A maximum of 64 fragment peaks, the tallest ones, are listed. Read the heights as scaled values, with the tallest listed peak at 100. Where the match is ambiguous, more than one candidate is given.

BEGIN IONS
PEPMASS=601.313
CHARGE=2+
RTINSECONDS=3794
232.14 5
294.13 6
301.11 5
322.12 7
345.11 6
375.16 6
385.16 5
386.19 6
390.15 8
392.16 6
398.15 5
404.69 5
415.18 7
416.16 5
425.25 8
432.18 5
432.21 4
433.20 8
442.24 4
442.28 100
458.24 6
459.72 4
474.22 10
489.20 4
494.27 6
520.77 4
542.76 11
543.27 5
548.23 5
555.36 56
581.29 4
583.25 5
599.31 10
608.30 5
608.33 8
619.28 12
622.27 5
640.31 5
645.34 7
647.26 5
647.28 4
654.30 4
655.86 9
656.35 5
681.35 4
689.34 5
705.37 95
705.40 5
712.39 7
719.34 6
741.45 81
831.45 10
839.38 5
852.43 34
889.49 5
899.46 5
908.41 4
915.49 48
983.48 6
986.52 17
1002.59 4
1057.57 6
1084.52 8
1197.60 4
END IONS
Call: GSAAC[+71.0371]WLPLGR (0.99)
Formula: C53H84N16O14S | Matched intensity: 45% | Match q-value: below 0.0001 | Species: Homo sapiens
Ion assignments: 232.14 [y2], 425.25 [y4-NH3], 442.28 [y4], 458.24 [y7 2+], 520.77 [y9-NH3 2+], 555.36 [y5], 647.26 [b6], 741.45 [y6], 839.38 [b8-H2O], 915.49 [y7], 986.52 [y8], 1057.57 [y9]

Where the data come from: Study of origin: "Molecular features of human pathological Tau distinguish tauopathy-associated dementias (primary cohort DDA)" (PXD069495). The material is from Homo sapiens. The sample: material: cerebral cortex; clinical group: chronic traumatic encephalopathy; extract: sarkosyl-insoluble fraction. Protease: trypsin. The measurements were made on timsTOF Pro.